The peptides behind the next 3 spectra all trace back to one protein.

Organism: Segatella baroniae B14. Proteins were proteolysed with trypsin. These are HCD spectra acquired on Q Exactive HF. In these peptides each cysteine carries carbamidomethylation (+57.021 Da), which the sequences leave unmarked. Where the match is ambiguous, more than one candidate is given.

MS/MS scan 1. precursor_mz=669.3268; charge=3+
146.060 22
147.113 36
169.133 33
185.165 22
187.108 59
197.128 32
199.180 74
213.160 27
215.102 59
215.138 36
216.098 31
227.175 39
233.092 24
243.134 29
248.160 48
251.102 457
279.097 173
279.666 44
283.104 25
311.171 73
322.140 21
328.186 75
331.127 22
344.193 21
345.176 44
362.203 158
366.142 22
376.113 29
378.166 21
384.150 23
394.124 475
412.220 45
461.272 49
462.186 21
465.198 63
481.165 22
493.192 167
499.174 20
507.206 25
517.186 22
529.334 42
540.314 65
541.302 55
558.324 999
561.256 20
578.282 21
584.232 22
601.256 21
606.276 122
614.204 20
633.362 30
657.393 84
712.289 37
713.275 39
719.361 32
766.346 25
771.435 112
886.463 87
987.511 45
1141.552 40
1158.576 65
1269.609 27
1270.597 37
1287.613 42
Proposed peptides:
1. DYDVLIEGNTDNVPVNTK (0.99)
What each peak is:
y1: 147.113
internal VP-CO: 169.133
internal VL-CO: 185.165
internal DV-CO: 187.108
internal VP: 197.128
internal LI-CO: 199.180
internal VL: 213.160
internal DV: 215.102
internal IE-CO: 215.138
internal NT: 216.098
internal LI: 227.175
internal IE: 243.134
y2: 248.160
a2: 251.102
b2: 279.097
y5 2+: 279.666
internal NVP: 311.171
internal DVL: 328.186
internal NTD: 331.127
y3-H2O: 344.193
y3-NH3: 345.176
y3: 362.203
b3-H2O: 376.113
internal YDV: 378.166
b3: 394.124
internal PVNT: 412.220
y4: 461.272
a4: 465.198
b4: 493.192
y5-H2O: 540.314
y5-NH3: 541.302
y5: 558.324
a5: 578.282
b5: 606.276
y6: 657.393
b6: 719.361
y7: 771.435
y8: 886.463
y9: 987.511
y11-NH3: 1141.552
y11: 1158.576
y12-H2O: 1269.609
y12-NH3: 1270.597
y12: 1287.613

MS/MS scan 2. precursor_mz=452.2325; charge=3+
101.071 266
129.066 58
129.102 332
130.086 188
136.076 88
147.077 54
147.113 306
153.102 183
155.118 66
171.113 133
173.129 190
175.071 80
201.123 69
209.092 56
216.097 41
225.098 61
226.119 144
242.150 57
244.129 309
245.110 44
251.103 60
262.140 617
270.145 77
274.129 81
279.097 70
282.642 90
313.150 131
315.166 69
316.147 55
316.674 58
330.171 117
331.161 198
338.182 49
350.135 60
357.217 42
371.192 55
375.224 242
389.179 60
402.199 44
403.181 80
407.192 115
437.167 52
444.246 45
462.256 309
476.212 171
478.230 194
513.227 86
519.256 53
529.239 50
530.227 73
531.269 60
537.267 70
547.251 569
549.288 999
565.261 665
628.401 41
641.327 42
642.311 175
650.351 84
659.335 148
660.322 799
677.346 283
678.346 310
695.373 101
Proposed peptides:
1. KDYASLQSSLDK (0.99)
What each peak is:
imm. Q: 101.071
y1-H2O: 129.102
y1-NH3: 130.086
imm. Y: 136.076
internal SS-CO: 147.077
y1: 147.113
internal SL-CO: 173.129
internal SS: 175.071
internal SL: 201.123
internal QS: 216.097
b2-H2O: 226.119
internal LQ: 242.150
b2: 244.129
y2-NH3: 245.110
internal DY-CO: 251.103
y2: 262.140
b5-H2O 2+: 274.129
internal DY: 279.097
y6-H2O 2+: 330.171
b6-NH3 2+: 331.161
internal DYA: 350.135
y3-H2O: 357.217
y10 3+: 371.192
y3: 375.224
b3-H2O: 389.179
internal SSLD: 403.181
b3: 407.192
internal DYAS: 437.167
y4-H2O: 444.246
y4: 462.256
b4: 478.230
a5: 537.267
b5-H2O: 547.251
y5: 549.288
b5: 565.261
a6: 650.351
y6-H2O: 659.335
y6: 677.346
b6: 678.346

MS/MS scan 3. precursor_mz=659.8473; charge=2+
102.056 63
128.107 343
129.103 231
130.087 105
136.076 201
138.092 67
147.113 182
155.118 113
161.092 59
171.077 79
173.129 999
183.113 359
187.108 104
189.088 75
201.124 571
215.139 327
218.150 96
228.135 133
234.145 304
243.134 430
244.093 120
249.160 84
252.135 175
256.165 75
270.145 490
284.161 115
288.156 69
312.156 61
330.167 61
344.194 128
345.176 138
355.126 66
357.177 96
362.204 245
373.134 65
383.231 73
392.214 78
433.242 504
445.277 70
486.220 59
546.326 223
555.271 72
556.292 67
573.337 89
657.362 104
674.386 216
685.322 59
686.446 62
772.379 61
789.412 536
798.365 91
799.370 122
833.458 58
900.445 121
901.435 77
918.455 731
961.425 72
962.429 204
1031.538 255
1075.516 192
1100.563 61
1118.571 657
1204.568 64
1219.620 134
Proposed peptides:
1. VTSLEDQLAQSK (0.99)
What each peak is:
imm. E: 102.056
y1-H2O: 129.103
y1-NH3: 130.087
y1: 147.113
internal TS-CO: 161.092
internal TS-H2O: 171.077
a2: 173.129
b2-H2O: 183.113
internal TS: 189.088
b2: 201.124
internal LE-CO: 215.139
y2: 234.145
internal LE: 243.134
internal DQ: 244.093
b3-H2O: 270.145
b3: 288.156
internal SLE-H2O: 312.156
internal SLE: 330.167
y3-H2O: 344.194
y3-NH3: 345.176
internal EDQ-H2O: 355.126
internal DQL: 357.177
y3: 362.204
internal EDQ: 373.134
b4-H2O: 383.231
y4: 433.242
internal LEDQ: 486.220
y5: 546.326
y6-NH3: 657.362
y6: 674.386
y7-NH3: 772.379
y7: 789.412
y8-H2O: 900.445
y8-NH3: 901.435
y8: 918.455
y9: 1031.538
y10-H2O: 1100.563
y10: 1118.571
y11: 1219.620

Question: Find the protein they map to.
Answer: OmpA family protein (PBR_0350, D8DY01).

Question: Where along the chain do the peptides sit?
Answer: VTSLEDQLAQSK (55-66), KDYASLQSSLDK (67-78), DYDVLIEGNTDNVPVNTK (183-200).

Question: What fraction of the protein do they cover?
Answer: A total of 42 of 286 residues (15%).